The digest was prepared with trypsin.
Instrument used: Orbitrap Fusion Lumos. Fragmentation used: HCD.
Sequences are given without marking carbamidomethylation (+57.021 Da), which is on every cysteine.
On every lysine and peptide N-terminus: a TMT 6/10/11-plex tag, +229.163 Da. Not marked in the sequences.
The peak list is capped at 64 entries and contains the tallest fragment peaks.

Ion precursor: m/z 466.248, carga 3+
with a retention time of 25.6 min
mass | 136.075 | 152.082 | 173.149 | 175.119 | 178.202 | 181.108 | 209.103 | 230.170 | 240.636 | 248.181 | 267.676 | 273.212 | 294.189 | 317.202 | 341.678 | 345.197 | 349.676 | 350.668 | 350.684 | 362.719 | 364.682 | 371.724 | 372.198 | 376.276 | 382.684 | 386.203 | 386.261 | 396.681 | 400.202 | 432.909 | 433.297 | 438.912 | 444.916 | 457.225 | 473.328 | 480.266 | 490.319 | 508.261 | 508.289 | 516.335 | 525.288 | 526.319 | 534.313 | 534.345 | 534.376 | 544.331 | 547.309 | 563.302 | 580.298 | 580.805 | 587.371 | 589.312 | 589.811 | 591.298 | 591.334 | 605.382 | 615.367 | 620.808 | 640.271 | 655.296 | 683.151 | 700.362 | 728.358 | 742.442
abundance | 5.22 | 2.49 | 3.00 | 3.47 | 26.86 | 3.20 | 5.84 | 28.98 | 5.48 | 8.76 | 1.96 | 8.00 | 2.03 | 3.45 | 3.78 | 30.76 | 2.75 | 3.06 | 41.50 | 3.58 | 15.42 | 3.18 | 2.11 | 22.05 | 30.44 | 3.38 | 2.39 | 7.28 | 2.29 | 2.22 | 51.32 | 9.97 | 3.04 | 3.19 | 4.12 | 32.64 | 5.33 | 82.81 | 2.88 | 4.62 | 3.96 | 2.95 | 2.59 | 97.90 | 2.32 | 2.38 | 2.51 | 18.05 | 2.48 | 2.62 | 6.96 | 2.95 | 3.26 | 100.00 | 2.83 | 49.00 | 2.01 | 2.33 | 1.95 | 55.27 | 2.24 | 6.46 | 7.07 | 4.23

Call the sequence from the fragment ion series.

The 3+ precursor ion, m/z 466.248, has neutral mass 1395.722 Da.

Reading the y ions from the C-terminus, with water plus a proton (19.018) as the start:
y1 376.276: +357.258 = K(+229.16)
y2 433.297: +57.021 = G
y3 534.345: +101.048 = T
y4 605.382: +71.037 = A
y5 742.442: +137.060 = H
What is left from the last y ion to MH+: 654.29 = a stretch of undetermined residues

b-ion ladder, read starting at the N-terminus, from a single proton (1.007):
b1 345.197: +344.190 = D with the terminal +229.16
b2 508.261: +163.064 = Y
b3 655.296: +147.035 = M(+15.99)

Assigned peptide DYM[Oxidation]HATGK, theoretical mass 1395.722 Da.

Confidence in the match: 99%
Peaks accounted for: 136.075 = imm Y, 181.108 = HA-CO internal, 209.103 = HA internal, 230.170 = whole tag, 267.676 = y3(2+), 294.189 = y4-H2O(2+), 317.202 = a1, 345.197 = b1, 362.719 = y5-H2O(2+), 371.724 = y5(2+), 376.276 = y1, 396.681 = b4(2+), 433.297 = y2, 444.916 = prec-CH4SO(3+), 480.266 = a2, 508.261 = b2, 516.335 = y3-H2O, 534.345 = y3, 587.371 = y4-H2O, 591.298 = b3-CH4SO, 605.382 = y4, 655.296 = b3, 728.358 = b4-CH4SO, 742.442 = y5